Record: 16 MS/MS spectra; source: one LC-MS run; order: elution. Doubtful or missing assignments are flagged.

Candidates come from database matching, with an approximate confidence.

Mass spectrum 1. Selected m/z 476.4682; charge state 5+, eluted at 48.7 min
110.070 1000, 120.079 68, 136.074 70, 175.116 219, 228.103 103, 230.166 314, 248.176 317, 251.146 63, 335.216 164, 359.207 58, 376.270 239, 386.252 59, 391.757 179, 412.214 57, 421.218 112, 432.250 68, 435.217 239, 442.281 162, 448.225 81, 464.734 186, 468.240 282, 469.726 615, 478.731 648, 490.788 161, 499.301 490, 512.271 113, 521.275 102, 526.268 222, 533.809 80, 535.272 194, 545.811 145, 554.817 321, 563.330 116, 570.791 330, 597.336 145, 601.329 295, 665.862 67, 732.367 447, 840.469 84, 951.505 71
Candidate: (+229.16)-ELEMHSLALQNTLHK(+229.16)R, probability 99%
Formula: C98[13C]8H178N28[15N]2O29S; Precursor error: -10.9 ppm; Protein match: Microtubule cross-linking factor 1 (Mtcl1, Q3UHU5); Residues: 993-1008; Taxon: Mus musculus
Ion assignments:
imm(H) 110.070
b6++ 478.731
b6-H2O++ 469.726
y6++ 499.301
b4 732.367
b8++ 570.791
y7-NH3++ 554.817
intact tag 230.166
b3 601.329
b5++ 435.217
b7-H2O++ 526.268
y1 175.116
b7++ 535.272
y4++ 391.757
y3++ 335.216
y5++ 442.281
y6-NH3++ 490.788
y7++ 563.330
int LH 251.146
b1 359.207

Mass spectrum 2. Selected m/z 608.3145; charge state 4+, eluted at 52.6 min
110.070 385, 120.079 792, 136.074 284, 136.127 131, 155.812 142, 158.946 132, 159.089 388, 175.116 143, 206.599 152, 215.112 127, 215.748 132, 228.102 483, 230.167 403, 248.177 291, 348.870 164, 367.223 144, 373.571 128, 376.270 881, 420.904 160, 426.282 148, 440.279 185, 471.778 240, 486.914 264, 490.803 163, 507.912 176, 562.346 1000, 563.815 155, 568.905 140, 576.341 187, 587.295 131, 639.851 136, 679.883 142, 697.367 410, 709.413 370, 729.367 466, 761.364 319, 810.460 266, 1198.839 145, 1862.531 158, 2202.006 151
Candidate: (+229.16)-M(+15.99)K(+229.16)AHTM(+15.99)TDDVTFWK(+229.16), probability 90%
Formula: C100[13C]12H175N22[15N]3O30S2; Precursor error: -16.6 ppm
Ion assignments:
y2 562.346
y1 376.270
imm(F) 120.079
intact tag 230.167
imm(W) 159.089
imm(H) 110.070
y3 709.413
b9++ 761.364
y4 810.460
b4++ 471.778
b9+++ 507.912

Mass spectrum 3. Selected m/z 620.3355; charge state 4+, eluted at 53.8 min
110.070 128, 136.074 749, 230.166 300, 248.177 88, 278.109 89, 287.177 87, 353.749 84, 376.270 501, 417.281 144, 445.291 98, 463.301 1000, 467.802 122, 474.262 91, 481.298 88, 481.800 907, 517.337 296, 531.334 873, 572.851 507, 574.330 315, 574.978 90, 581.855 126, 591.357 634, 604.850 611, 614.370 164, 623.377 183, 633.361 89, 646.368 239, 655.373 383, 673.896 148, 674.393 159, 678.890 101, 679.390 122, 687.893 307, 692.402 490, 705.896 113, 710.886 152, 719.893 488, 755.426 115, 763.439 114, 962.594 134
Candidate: (+229.16)-K(+229.16)FVEVM(+15.99)TEYNATQSK(+229.16), probability 99%
Formula: C102[13C]12H183N22[15N]3O33S; Precursor error: -12.7 ppm; Protein match: Syntaxin-1B (Stx1b, P61264); Residues: 125-139; Taxon: Mus musculus
Ion assignments:
y2 463.301
b4++ 481.800
b5++ 531.334
imm(Y) 136.074
y3 591.357
b6++ 604.850
y1 376.270
y4 692.402
b8++ 719.893
b7++ 655.373
y3-NH3 574.330
intact tag 230.166
b7-H2O++ 646.368
y4-H2O 674.393
b8-H2O++ 710.886
b3++ 417.281
b4 962.594
y5 763.439
y2-H2O 445.291
int YN 278.109
y3-H2O++ 287.177

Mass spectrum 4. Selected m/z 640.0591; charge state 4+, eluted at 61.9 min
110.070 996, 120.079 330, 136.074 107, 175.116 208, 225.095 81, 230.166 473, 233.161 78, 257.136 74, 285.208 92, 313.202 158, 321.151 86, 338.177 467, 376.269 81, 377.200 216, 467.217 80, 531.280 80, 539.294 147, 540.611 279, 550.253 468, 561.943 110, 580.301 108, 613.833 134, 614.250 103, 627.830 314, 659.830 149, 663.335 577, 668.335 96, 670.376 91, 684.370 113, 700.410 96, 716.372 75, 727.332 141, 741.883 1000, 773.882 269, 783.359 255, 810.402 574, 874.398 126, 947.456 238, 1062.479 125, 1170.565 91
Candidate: (+229.16)-M(+15.99)PEEDNK(+229.16)IDHFIM(+15.99)EYR, probability 99%
Formula: C106[13C]8H175N25[15N]2O35S2; Precursor error: -12.6 ppm; Protein match: FSD1-like protein (Fsd1l, Q8BYN5); Residues: 188-203; Taxon: Mus musculus
Ion assignments:
imm(H) 110.070
y5-CH4SO 663.335
y6-CH4SO 810.402
intact tag 230.166
y4-CH4SO 550.253
y2 338.177
imm(F) 120.079
b9++ 773.882
b5-CH4SO 783.359
y7-CH4SO 947.456
b1 377.200
y1 175.116
b7++ 659.830
b3-CH4SO 539.294
y5 727.332
y6 874.398
y8-CH4SO 1062.479
b10+++ 561.943
imm(Y) 136.074
y4 614.250
b4-CH4SO 668.335
int DNK(+229.16)I 700.410
y2-NH3 321.151
y3 467.217
b8++ 716.372

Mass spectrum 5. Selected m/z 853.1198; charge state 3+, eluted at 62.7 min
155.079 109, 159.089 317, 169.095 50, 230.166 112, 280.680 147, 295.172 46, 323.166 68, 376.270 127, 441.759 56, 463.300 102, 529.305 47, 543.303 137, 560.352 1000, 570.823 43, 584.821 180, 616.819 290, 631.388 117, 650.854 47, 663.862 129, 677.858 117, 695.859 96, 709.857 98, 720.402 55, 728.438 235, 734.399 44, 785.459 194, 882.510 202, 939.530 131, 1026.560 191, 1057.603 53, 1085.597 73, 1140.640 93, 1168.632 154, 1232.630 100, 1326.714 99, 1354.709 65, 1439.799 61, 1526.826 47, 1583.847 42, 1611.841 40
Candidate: (+229.16)-VIRGEETAM(+15.99)WISGPGPAPSK(+229.16), probability 99%
Formula: C108[13C]8H187N27[15N]2O33S; Precursor error: -15.6 ppm
Ion assignments:
y3 560.352
imm(W) 159.089
b9++ 616.819
y5 728.438
y7 882.510
y6 785.459
y9 1026.560
b9-CH4SO 1168.632
y3++ 280.680
b8++ 543.303
y8 939.530
y1 376.270
y4 631.388
intact tag 230.166
int GP 155.079
y2 463.300
b9 1232.630
b10++ 709.857
b8 1085.597
int PGPA 323.166
b10-CH4SO 1354.709
y7++ 441.759
a8 1057.603
int PA 169.095
b13-CH4SO 1611.841

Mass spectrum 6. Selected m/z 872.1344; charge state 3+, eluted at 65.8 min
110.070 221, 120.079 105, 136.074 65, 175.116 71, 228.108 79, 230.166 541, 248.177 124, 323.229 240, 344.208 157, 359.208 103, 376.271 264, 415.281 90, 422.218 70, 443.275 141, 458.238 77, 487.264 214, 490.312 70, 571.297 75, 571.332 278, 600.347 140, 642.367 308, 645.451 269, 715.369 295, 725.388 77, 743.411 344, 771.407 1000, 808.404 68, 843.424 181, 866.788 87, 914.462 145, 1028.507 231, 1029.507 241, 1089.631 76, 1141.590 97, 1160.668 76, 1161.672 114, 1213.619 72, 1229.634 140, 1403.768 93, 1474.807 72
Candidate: (+229.16)-EQLDQANLANQALSEDIRK(+229.16), probability 99%
Formula: C105[13C]8H190N30[15N]2O38; Precursor error: -12.0 ppm; Protein match: Rootletin (Crocc, Q8CJ40); Residues: 243-261; Taxon: Mus musculus
Ion assignments:
intact tag 230.166
b4 715.369
y3 645.451
y1 376.271
b7 isotope 1029.507
y3++ 323.229
b7 1028.507
b2 487.264
b5 843.424
b6 914.462
b3 600.347
b1 359.208
b8 1141.590
y7 1089.631
y8 1160.668

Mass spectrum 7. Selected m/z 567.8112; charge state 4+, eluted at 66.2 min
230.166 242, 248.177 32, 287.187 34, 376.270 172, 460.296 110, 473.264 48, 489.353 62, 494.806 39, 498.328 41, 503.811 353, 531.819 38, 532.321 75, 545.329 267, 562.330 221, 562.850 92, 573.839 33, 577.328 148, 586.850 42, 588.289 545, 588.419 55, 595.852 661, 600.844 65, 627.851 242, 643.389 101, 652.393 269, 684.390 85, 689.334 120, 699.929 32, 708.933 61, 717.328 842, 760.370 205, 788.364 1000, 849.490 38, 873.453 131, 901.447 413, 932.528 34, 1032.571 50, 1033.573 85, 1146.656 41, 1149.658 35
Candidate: (+229.16)-GWDEALLTM(+15.99)SK(+229.16)GEK(+229.16), probability 99%
Formula: C92[13C]12H169N20[15N]3O30S; Precursor error: -12.5 ppm; Protein match: Peptidyl-prolyl cis-trans isomerase FKBP3 (Fkbp3, Q62446); Residues: 174-187; Taxon: Mus musculus
Ion assignments:
b5 788.364
b4 717.328
y7-CH4SO++ 595.852
b3 588.289
b6 901.447
y5++ 503.811
y8-CH4SO++ 652.393
y6-CH4SO++ 545.329
intact tag 230.166
y7++ 627.851
y3 562.330
a5 760.370
y1 376.270
y6++ 577.328
b12-H2O++ 873.453
a4 689.334
y4++ 460.296
y8++ 684.390
b2 473.264
y5-H2O++ 494.806
b1 287.187

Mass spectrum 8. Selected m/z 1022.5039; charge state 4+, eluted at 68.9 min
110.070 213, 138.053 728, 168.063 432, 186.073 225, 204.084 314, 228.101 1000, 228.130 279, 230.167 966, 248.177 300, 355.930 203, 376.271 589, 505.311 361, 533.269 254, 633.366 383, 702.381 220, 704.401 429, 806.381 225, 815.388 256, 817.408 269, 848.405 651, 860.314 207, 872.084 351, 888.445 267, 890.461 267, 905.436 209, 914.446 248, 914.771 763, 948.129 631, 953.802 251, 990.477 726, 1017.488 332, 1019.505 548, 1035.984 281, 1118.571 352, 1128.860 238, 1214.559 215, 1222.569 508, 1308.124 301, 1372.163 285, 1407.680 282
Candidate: (+229.16)-STDEQLEEQRRQEVEEVEVAQVQVEADAQEK(+229.16), probability 90%
Formula: C164[13C]8H282N46[15N]2O66; Precursor error: -13.0 ppm; Protein match: Potassium channel tetramerisation domain containing 17 (Kctd17, E0CYQ0); Residues: 205-235; Taxon: Mus musculus
Ion assignments:
intact tag 230.167
b21+++ 914.771
b23+++ 990.477
b19+++ 848.405
y1 376.271
y7 1019.505
b18++ 1222.569
y4 704.401
y3 633.366
y2 505.311
y8 1118.571
b20+++ 872.084
int QV 228.130
y6 890.461
b18+++ 815.388
b3 533.269

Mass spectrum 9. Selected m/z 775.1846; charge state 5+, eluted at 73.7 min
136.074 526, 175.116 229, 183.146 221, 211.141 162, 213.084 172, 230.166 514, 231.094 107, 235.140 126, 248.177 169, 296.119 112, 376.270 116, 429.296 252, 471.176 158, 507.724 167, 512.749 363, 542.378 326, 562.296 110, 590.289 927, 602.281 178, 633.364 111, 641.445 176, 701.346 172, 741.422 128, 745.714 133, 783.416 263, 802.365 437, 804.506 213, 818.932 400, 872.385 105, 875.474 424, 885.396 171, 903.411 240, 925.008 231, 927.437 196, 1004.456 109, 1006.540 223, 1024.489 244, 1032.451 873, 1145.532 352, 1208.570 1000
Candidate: (+229.16)-GSSEPDTEIQSGGGTEVYVLAK(+229.16)PSPPEVSGPADR, probability 90%
Formula: C161[13C]8H269N41[15N]2O60; Precursor error: -17.1 ppm
Ion assignments:
y12 1208.570
b4 590.289
b8 1032.451
imm(Y) 136.074
intact tag 230.166
b6 802.365
y15++ 875.474
y14++ 818.932
y10++ 512.749
b9 1145.532
int LAK(+229.16) 542.378
y13++ 783.416
int AK(+229.16) 429.296
y10 1024.489
b7 903.411
y16++ 925.008
y1 175.116
y17++ 1006.540
y9 927.437
y6 602.281
int VLAK(+229.16) 641.445
int PD 213.084
y7 701.346
b7-H2O 885.396
a4 562.296
a8 1004.456
int TE 231.094

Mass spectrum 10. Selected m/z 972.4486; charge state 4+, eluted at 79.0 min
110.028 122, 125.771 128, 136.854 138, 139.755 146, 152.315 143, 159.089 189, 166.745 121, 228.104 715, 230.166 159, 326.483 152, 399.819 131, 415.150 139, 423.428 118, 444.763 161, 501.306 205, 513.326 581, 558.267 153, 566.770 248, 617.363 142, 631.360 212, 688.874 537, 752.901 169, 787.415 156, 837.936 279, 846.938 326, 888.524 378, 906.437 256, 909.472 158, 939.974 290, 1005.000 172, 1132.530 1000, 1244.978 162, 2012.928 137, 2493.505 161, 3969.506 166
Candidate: (+229.16)-WK(+229.16)DLPYDQSTWEEDEM(+15.99)NIPEYDDHK(+229.16), probability 90%
Formula: C165[13C]12H255N36[15N]3O57S; Precursor error: -16.3 ppm; Protein match: Chromodomain helicase DNA binding protein 3 (Chd3, B1AR17); Residues: 705-729; Taxon: Mus musculus
Ion assignments:
y7 1132.530
y2 513.326
b7++ 688.874
b3 888.524
b10++ 846.938
b11++ 939.974
b10-H2O++ 837.936
y5 906.437
y7++ 566.770
b6++ 631.360
b4++ 501.306
imm(W) 159.089
b8++ 752.901
b3++ 444.763
intact tag 230.166
b9-H2O++ 787.415

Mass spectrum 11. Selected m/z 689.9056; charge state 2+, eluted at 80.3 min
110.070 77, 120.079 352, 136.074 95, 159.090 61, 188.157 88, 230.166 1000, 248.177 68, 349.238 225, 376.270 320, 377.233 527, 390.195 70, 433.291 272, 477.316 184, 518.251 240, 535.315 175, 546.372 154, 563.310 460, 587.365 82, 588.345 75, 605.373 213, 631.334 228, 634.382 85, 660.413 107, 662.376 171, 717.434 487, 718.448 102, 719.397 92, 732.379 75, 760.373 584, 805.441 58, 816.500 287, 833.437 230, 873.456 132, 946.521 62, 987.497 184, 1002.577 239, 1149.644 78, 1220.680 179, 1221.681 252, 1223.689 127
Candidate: (+229.16)-FWVGNLGK(+229.16), probability 99%
Formula: C61[13C]8H105N13[15N]2O14; Precursor error: -15.1 ppm; Protein match: Peroxisomal acyl-coenzyme A oxidase 3 (Acox3, Q9EPL9); Residues: 195-202; Taxon: Mus musculus
Ion assignments:
intact tag 230.166
b1 377.233
y5 717.434
b2 563.310
imm(F) 120.079
y1 376.270
y6 816.500
y2 433.291
y7 1002.577
b5 833.437
a1 349.238
a2 535.315
b3 662.376
y3 546.372
y4 660.413
b4 719.397
a3 634.382
b6 946.521
imm(W) 159.090
a5 805.441
Apparently also in the isolation window: (+229.16)-C(+57.02)QLEINFNTLQTK(+229.16) (3+), giving y2 477.316, b2 518.251, y3 605.373, b3 631.334, b4 760.373, b5 873.456, b6 987.497

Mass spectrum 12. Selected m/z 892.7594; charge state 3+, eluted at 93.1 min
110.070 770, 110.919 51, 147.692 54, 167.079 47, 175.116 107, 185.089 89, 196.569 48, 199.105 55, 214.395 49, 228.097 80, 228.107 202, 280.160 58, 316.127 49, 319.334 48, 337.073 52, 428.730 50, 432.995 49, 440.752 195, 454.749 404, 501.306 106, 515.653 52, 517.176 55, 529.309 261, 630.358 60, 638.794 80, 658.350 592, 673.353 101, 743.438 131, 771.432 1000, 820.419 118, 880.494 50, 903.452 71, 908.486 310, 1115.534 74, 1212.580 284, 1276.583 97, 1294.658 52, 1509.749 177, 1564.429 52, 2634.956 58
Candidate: (+229.16)-LADELHM(+15.99)PSLPEM(+15.99)MFGDNVLR, probability 35% or (+229.16)-LADELHM(+15.99)PSLPEMM(+15.99)FGDNVLR, probability 30% or (+229.16)-LADELHMPSLPEM(+15.99)M(+15.99)FGDNVLR, probability 25%
The peaks do not settle the modification site.
Protein match: TIP41-like protein (Tiprl, Q8BH58); Residues: 36-56; Taxon: Mus musculus
Ion assignments, assuming the first:
b5 771.432
imm(H) 110.070
b4 658.350
b6++ 454.749
b6 908.486
b3 529.309
a5 743.438
y7 820.419
y1 175.116
y4 501.306
y6 673.353
int PS 185.089
a4 630.358
a6 880.494
int PS-H2O 167.079

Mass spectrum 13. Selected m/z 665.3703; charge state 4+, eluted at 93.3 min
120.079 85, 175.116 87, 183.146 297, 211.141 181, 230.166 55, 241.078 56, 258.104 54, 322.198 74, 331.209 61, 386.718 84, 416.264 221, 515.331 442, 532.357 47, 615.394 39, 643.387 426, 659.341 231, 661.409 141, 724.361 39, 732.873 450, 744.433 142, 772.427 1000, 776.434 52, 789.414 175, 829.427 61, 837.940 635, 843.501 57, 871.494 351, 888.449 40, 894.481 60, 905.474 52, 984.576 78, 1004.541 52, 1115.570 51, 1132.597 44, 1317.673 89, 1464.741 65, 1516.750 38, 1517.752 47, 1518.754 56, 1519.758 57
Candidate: (+229.16)-SVVQEVLPLFGQQVEDK(+229.16)ER, probability 99%
Formula: C113[13C]8H198N28[15N]2O36; Precursor error: -10.3 ppm; Protein match: Diacylglycerol kinase theta (Dgkq, Q6P5E8); Residues: 417-435; Taxon: Mus musculus
Ion assignments:
b5 772.427
y12++ 837.940
y10++ 732.873
b3 515.331
b4 643.387
b6 871.494
int LP-CO 183.146
y9++ 659.341
b2 416.264
int LP 211.141
y11++ 789.414
a5 744.433
y3 661.409
y9 1317.673
y1 175.116
imm(F) 120.079
b7 984.576
y10 1464.741
y12-NH3++ 829.427
y3++ 331.209
y13++ 894.481
a6 843.501
intact tag 230.166
int QE 258.104
y4 776.434
y6 1004.541
y5 905.474
y7-NH3 1115.570
y7 1132.597
y5-NH3 888.449
y10-NH3++ 724.361
a4 615.394

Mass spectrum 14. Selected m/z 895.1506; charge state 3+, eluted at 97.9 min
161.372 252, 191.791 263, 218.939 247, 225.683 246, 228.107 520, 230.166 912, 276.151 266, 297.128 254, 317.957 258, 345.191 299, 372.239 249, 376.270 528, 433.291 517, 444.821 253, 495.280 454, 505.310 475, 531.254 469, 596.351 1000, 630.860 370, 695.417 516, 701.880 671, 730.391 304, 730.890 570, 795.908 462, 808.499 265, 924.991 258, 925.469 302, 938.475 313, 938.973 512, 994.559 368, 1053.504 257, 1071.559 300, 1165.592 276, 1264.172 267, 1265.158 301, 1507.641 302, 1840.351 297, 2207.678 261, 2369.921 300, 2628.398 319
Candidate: (+229.16)-DADTK(+229.16)IWNGMVGELVYGK(+229.16), probability 99%
Formula: C113[13C]12H198N25[15N]3O34S; Precursor error: -13.4 ppm
Ion assignments:
y3 596.351
intact tag 230.166
b8++ 701.880
y1 376.270
y2 433.291
y4 695.417
b13++ isotope 938.973
b3 531.254
b10++ 795.908
b5++ 495.280
y7 994.559
b13++ 938.475
b9++ 730.391
b1 345.191
y5 808.499

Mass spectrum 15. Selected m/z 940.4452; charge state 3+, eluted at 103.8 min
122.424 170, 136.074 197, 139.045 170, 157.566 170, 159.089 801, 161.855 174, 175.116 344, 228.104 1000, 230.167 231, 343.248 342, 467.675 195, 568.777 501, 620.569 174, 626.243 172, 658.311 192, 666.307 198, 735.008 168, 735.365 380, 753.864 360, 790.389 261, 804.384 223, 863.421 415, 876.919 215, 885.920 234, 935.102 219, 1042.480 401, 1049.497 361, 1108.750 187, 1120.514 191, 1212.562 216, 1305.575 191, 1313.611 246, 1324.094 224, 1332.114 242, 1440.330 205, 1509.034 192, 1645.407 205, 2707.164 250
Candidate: (+229.16)-LMFDREDEGLATYWQSVTWSR, probability 90%
Formula: C124[13C]4H188N31[15N]O38S; Precursor error: -15.9 ppm; Protein match: Netrin-G2 (Ntng2, Q8R4F1); Residues: 94-114; Taxon: Mus musculus
Ion assignments:
imm(W) 159.089
b7++ 568.777
y7 863.421
y17++ 1042.480
y6 735.365
y8 1049.497
b11++ 753.864
y1 175.116
b1 343.248
y10 1313.611
b13++ 885.920
intact tag 230.167
b12++ 804.384
y9 1212.562
b13-H2O++ 876.919
imm(Y) 136.074
b9-NH3 1305.575

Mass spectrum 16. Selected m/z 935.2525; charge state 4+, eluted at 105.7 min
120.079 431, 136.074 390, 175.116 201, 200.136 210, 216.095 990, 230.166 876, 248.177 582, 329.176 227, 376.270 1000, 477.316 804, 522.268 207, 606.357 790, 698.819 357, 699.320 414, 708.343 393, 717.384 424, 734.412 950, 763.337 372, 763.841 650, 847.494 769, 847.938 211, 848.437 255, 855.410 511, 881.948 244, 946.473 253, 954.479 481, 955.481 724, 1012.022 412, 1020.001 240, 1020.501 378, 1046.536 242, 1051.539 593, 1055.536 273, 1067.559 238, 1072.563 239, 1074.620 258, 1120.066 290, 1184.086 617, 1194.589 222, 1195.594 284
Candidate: (+229.16)-TNLPLGPSIDTHGETFLSQEVVVNLLQETK(+229.16), probability 90%
Formula: C161[13C]8H275N39[15N]2O53; Precursor error: -12.9 ppm; Protein match: Exocyst complex component 5 (Exoc5, Q3TPX4); Residues: 395-424; Taxon: Mus musculus
Ion assignments:
y1 376.270
int SQ 216.095
y4 734.412
intact tag 230.166
y2 477.316
y3 606.357
y5 847.494
b16++ 955.481
b20++ 1184.086
imm(F) 120.079
y4-NH3 717.384
b17++ 1012.022
b18++ 1055.536
y7 1074.620
b16-H2O++ 946.473
b15++ 881.948
b18-H2O++ 1046.536
int LSQ 329.176

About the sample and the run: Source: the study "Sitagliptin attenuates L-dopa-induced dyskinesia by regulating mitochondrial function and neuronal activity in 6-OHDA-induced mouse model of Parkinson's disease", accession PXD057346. Organism: Mus musculus. The protease here was trypsin. Fragment spectra were generated by HCD and measured on Orbitrap Exploris 240.